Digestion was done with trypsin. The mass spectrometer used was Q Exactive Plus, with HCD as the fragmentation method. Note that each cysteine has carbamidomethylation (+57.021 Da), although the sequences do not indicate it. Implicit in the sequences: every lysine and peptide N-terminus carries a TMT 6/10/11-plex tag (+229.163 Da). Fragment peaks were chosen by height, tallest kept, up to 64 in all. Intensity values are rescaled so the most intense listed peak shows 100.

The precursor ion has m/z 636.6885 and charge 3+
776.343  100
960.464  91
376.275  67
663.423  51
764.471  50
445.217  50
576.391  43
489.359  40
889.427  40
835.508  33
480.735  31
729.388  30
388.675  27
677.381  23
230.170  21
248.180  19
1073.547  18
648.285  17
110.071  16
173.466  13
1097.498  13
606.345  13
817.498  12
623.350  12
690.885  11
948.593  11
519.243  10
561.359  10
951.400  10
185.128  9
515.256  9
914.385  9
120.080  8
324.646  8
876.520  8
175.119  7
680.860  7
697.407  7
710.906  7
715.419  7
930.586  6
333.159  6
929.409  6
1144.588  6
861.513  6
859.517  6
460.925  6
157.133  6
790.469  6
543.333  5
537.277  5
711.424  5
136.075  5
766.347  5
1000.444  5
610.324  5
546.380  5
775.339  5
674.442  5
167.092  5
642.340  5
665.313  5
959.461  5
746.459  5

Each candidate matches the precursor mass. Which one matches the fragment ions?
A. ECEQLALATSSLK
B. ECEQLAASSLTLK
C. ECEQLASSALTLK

Option A: ECEQLALATSSLK.

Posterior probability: 99%
Annotation:
int(LA-CO)	157.13
int(LA)	185.13
cleaved tag	230.17
y1	376.28
y2	489.36
b2	519.24
y3	576.39
b3	648.29
y4	663.42
y5-H2O	746.46
y5	764.47
b4	776.34
y6-H2O	817.50
y6	835.51
b5	889.43
y7-H2O	930.59
y7	948.59
b6	960.46
b7	1073.55
b8	1144.59